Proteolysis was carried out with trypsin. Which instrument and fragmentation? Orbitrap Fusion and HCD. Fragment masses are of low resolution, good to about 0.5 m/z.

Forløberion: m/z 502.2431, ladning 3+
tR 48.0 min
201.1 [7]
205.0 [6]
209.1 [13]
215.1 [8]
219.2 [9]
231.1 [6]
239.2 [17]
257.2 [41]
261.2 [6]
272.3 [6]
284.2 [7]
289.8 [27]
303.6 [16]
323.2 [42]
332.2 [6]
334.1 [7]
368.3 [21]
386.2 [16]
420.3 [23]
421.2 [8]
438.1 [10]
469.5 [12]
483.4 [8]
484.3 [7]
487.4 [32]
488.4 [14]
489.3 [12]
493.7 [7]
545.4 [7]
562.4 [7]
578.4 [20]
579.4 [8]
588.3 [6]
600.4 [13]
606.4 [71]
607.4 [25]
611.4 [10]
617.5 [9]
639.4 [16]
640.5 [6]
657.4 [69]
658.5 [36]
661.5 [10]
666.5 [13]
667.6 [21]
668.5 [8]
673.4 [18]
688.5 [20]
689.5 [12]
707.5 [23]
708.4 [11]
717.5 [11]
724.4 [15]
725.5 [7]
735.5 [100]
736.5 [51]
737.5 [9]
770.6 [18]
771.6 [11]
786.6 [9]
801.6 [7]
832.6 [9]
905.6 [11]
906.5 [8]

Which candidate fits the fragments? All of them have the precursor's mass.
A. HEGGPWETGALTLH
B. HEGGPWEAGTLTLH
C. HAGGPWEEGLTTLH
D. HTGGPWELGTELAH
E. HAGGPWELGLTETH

Final answer: E, HAGGPWELGLTETH.

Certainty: firm, 99%
Annotated peaks:
257.2 y2
386.2 y3
487.4 y4
600.4 y5
657.4 y6
770.6 y7
209.1 b2
323.2 b4
420.3 b5
606.4 b6
735.5 b7
905.6 b9
239.2 y2-H2O
588.3 b6-H2O
666.5 b13-H2O++
368.3 b7++ or y3-H2O
421.2 b5 13C
607.4 b6 13C
658.5 y6 13C
736.5 b7 13C
771.6 y7 13C
906.5 b9 13C